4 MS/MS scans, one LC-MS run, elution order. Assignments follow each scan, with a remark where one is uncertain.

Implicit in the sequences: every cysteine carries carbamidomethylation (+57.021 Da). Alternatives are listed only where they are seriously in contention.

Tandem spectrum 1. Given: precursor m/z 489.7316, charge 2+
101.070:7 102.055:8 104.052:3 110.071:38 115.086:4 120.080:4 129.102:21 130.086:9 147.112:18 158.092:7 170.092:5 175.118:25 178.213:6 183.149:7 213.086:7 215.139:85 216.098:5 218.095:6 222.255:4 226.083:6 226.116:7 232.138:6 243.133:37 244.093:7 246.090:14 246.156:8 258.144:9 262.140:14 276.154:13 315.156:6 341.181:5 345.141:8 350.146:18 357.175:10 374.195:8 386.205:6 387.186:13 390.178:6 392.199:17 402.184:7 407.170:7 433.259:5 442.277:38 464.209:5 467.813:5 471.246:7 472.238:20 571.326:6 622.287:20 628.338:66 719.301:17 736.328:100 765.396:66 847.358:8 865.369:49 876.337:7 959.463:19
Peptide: LENMSQEK [very likely]
PTMs: none | Matched intensity: 51% | Backbone bonds with an ion: 5 of 7 | Measured neutral mass: 977.449 Da
Peak assignments: 147.112 -> y1, 276.154 -> y2, 622.287 -> y5, 736.328 -> y6, 865.369 -> y7, 243.133 -> b2, 357.175 -> b3, 129.102 -> y1-18, 130.086 -> y1-17, 258.144 -> y2-18, 386.205 -> y3-18, 387.186 -> y3-17, 719.301 -> y6-17, 847.358 -> y7-18, 215.139 -> a2, 216.098 -> int. SQ, 218.095 -> int. NM-28, 226.083 -> int. EN-18, 244.093 -> int. EN, 246.090 -> int. NM, 345.141 -> int. SQE, 101.070 -> immonium Q, 102.055 -> immonium E, 104.052 -> immonium M

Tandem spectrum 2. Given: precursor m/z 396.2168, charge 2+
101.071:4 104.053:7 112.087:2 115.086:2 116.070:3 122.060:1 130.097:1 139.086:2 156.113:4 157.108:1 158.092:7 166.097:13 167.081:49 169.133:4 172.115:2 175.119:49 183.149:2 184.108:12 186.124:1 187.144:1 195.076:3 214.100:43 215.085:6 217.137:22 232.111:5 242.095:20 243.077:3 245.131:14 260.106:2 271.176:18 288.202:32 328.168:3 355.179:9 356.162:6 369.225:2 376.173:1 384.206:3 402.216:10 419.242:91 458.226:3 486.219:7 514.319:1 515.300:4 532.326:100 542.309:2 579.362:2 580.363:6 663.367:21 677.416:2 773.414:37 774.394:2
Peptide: unidentified
Measured neutral mass: 790.419 Da

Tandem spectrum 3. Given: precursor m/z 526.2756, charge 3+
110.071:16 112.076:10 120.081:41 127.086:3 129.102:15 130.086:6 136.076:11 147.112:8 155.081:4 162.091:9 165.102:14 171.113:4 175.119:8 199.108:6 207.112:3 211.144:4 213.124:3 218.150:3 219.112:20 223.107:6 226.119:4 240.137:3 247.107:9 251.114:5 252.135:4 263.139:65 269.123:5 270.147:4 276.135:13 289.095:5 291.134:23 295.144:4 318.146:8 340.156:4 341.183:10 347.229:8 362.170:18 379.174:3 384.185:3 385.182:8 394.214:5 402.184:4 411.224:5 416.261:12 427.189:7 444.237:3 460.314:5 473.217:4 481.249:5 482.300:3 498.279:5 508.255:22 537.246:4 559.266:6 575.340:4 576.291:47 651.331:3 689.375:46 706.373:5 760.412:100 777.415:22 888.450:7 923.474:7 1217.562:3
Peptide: unassigned
Measured neutral mass: 1575.805 Da

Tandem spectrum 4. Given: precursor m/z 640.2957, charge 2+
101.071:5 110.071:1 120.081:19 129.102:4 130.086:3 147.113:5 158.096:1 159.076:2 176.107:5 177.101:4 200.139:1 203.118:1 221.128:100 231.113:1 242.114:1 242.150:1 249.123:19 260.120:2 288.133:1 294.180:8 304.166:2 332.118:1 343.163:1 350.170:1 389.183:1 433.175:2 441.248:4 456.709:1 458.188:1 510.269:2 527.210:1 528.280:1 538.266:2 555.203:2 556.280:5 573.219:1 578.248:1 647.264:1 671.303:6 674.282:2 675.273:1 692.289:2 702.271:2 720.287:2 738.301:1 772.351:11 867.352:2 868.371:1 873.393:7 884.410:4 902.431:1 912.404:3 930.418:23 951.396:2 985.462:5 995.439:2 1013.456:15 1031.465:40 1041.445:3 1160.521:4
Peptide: not identified
Measured neutral mass: 1278.577 Da

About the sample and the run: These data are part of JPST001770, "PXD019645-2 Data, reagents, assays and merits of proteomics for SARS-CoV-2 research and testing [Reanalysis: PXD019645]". Digest: trypsin. Instrument for these spectra: Orbitrap Fusion Lumos.